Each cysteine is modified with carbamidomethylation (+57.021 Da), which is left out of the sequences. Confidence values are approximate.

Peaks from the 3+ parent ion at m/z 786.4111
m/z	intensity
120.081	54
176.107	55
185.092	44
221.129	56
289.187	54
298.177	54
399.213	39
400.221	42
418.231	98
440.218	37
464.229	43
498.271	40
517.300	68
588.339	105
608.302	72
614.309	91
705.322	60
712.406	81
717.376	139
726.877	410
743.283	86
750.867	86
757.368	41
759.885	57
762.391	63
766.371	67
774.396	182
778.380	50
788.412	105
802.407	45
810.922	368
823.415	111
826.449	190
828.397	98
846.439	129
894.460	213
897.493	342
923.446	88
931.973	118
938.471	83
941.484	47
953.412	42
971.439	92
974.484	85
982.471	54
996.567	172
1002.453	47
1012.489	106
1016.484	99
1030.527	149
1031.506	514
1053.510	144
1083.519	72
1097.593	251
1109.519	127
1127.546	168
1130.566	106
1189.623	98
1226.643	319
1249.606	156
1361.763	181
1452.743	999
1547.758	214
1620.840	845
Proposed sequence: (ac)-AALPSSPAPAPEETVANSLLSHR (confidence 99%)
Molecular formula: C102H165N29O35
Error: +3.9 ppm
Matched intensity: 50%
Bonds covered: 14 of 22
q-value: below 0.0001
Organism: Toxoplasma gondii
Order not shown by the fragments: A1-A2, P4-S5, S6-P7, P11-E12, S18-L20, S21-R23
Peak assignments: {"b2": 185.092, "b3": 298.177, "y3": 399.213, "int(PSSPA)": 440.218, "y6": 712.406, "y13²⁺": 726.877, "y14²⁺": 762.391, "y15-NH3²⁺": 802.407, "y15²⁺": 810.922, "y7": 826.449, "y16²⁺": 846.439, "y8": 897.493, "y18²⁺": 938.471, "y9": 996.567, "y20²⁺": 1030.527, "y10": 1097.593, "y11": 1226.643, "y13": 1452.743, "y15": 1620.840}

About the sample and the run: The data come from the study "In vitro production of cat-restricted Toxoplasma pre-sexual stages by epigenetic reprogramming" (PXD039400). The study's record names Homo sapiens and Toxoplasma gondii RH. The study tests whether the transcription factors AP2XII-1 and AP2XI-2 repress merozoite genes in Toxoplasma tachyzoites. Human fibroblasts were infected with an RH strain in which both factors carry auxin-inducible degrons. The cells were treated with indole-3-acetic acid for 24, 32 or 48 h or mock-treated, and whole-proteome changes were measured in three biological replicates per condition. Experimental condition: strain: RH AP2XII-1 mAID / AP2XI-2 mAID; material: infected human foreskin fibroblast cells; genotype: AP2XII-1 and AP2XI-2 conditional double knockdown (auxin-inducible degron); treatment: indole-3-acetic acid (AP2 depletion); time: 48 h; medium: DMEM with 10% fetal bovine serum. The protein sample was treated with trypsin for digestion. Tandem mass spectra were obtained on Q Exactive HF.